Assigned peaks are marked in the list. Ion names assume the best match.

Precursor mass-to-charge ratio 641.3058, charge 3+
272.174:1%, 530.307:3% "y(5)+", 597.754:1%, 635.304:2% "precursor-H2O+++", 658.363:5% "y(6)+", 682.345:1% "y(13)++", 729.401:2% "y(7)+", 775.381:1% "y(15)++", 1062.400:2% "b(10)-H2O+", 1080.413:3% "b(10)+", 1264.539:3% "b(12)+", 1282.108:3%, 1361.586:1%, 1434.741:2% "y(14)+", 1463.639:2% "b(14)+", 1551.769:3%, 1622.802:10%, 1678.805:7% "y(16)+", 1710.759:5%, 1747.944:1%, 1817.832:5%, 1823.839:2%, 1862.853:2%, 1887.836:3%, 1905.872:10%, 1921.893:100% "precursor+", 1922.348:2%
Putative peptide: NEEDAAELVALAQAVNAR + a potassium ion in place of a proton (+37.956 Da) (site open) (90%)

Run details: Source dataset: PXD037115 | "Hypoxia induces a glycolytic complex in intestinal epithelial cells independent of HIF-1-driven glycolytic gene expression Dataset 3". The material is from Homo sapiens. Conditions of this sample: strain: Caco-2; material: cells. Enzymatic digestion was performed using trypsin. Source instrument: Q Exactive. Fragment peaks have been charge-reduced to 1+ wherever their charge could be determined.